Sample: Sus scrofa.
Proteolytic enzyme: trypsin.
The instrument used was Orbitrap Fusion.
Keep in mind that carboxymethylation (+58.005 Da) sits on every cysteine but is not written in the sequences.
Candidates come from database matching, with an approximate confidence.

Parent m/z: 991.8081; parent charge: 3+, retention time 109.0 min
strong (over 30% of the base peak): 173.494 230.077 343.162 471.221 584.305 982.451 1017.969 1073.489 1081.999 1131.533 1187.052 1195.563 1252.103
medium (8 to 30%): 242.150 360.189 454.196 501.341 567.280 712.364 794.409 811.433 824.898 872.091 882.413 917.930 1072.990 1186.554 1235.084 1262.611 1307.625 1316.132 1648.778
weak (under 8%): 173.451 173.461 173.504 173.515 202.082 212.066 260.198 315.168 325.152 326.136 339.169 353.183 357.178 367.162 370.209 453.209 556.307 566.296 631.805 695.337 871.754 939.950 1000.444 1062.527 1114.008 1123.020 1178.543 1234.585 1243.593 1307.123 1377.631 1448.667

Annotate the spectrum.
260.198 y2 +IK, 501.341 y4 +QL, 1062.527 y8, 1262.611 y10 +AE, 631.805 y10 2+, 1377.631 y11 +D, 1448.667 y12 +A, 1648.778 y14 +SL, 824.898 y14 2+, 882.413 y15 2+ +D, 917.930 y16 2+ +A, 982.451 y17 2+ +E, 1017.969 y18 2+ +A, 1081.999 y19 2+ +Q, 1131.533 y20 2+ +V, 1195.563 y21 2+ +Q, 1252.103 y22 2+ +L, 1316.132 y23 2+ +Q, 230.077 b2 +ND, 343.162 b3 +L, 471.221 b4 +Q, 584.305 b5 +L, 712.364 b6 +Q, 811.433 b7 +V, 1072.990 y19-H2O 2+, 1073.489 y19-NH3 2+, 1123.020 y20-NH3 2+, 1186.554 y21-H2O 2+, 1187.052 y21-NH3 2+, 1243.593 y22-NH3 2+, 1307.123 y23-H2O 2+, 212.066 b2-H2O, 325.152 b3-H2O, 326.136 b3-NH3, 453.209 b4-H2O, 454.196 b4-NH3, 566.296 b5-H2O, 567.280 b5-NH3, 695.337 b6-NH3, 794.409 b7-NH3, 1307.625 b12-H2O, 202.082 a2, 315.168 a3, 556.307 a5, 242.150 LQ internal, 357.178 DLQ internal, 370.209 QLQ internal

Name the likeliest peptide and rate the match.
{"NDLQLQVQAEADSLADAEERCDQLIK": "99%"}

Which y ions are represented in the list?
y2, y4, y8, y10, y11, y12, y14, y15, y16, y17, y18, y19, y20, y21, y22 and y23.

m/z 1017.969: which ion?
Peak m/z 1017.969 -> y18 2+: the last 18 residues (AEADSLADAEERCDQLIK), charge 2+.

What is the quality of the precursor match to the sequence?
Since the calculated m/z is 991.8084, the error works out to -0.3 ppm.